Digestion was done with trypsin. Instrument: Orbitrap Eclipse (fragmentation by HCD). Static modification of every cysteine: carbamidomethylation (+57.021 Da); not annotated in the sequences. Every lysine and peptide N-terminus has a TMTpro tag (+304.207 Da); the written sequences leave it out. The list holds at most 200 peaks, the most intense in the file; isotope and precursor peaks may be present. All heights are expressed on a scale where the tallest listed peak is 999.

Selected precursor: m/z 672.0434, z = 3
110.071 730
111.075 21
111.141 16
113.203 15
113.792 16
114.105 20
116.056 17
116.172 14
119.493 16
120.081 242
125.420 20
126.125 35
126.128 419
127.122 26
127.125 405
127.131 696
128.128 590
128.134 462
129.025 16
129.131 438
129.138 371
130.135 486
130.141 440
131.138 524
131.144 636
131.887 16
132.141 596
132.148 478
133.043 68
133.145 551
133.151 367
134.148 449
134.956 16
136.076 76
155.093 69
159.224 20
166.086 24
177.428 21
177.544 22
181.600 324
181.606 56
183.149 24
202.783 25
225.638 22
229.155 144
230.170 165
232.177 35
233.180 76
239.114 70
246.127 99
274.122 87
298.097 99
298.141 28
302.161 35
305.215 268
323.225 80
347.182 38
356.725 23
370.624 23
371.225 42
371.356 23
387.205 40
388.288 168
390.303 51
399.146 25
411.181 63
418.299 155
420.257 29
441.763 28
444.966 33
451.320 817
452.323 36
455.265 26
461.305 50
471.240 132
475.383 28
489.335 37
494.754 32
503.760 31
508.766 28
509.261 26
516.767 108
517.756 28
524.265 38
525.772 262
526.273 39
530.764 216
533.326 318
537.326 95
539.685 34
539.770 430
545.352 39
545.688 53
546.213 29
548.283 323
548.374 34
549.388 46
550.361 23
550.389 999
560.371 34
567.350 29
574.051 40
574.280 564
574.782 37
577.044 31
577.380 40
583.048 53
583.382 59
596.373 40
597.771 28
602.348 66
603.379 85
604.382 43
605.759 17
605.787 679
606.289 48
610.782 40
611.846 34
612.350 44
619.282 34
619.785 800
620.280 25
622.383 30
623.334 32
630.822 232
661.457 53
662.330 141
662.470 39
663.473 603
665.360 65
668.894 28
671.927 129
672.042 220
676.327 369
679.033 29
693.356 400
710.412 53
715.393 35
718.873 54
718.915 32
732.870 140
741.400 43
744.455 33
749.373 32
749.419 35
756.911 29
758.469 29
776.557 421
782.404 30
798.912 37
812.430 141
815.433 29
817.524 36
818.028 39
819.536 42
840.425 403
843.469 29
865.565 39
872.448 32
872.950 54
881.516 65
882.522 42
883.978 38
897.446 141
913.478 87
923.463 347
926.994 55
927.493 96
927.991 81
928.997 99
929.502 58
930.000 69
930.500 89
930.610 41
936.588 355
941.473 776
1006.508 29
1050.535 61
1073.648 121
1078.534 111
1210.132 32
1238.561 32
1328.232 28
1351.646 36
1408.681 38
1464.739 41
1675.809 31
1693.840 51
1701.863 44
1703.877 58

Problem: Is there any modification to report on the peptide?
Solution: No, none to report.

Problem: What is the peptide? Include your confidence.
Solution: LDCFTHCLIVK
ID confidence: confident, 99%

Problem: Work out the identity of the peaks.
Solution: y1 at 451.320; y2 at 550.389; y3 at 663.473; y4 at 776.557; y5 at 936.588; y6 at 1073.648; y6(2+) at 537.326; y9(2+) at 741.400; y10(2+) at 798.912; b1 at 418.299; b2 at 533.326; b3 at 693.356; b4 at 840.425; b5 at 941.473; b6 at 1078.534; b6(2+) at 539.770; b7 at 1238.561; b7(2+) at 619.785; b8 at 1351.646; b8(2+) at 676.327; b9 at 1464.739; b9(2+) at 732.870; b10(2+) at 782.404; b5-H2O at 923.463; b6-H2O(2+) at 530.764; b7-H2O(2+) at 610.782; a1 at 390.303; a3 at 665.360; a4 at 812.430; a5 at 913.478; a6 at 1050.535; prec(3+) at 672.042; int(TH) at 239.114; int(CL-CO) at 246.127; int(CL) at 274.122; int(HC) at 298.097; int(CLI) at 387.205; int(THC) at 399.146; int(HCL) at 411.181; int(HCLI) at 524.265; int(CFTH) at 546.213; immonium H at 110.071; immonium F at 120.081; immonium C(cam) at 133.043; intact tag at 305.215; reporter ion at 126.125; reporter ion at 126.128; reporter ion at 127.122; reporter ion at 127.125; reporter ion at 127.131; reporter ion at 128.128; reporter ion at 128.134; reporter ion at 129.131; reporter ion at 129.138; reporter ion at 130.135; reporter ion at 130.141; reporter ion at 131.138; reporter ion at 131.144; reporter ion at 132.141; reporter ion at 132.148; reporter ion at 133.145; reporter ion at 133.151; reporter ion at 134.148; immonium H M+1 at 111.075; y1 M+1 at 452.323

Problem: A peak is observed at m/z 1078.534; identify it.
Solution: m/z 1078.534 is labelled b6, which refers to the first 6 residues (LDCFTH), charge 1+.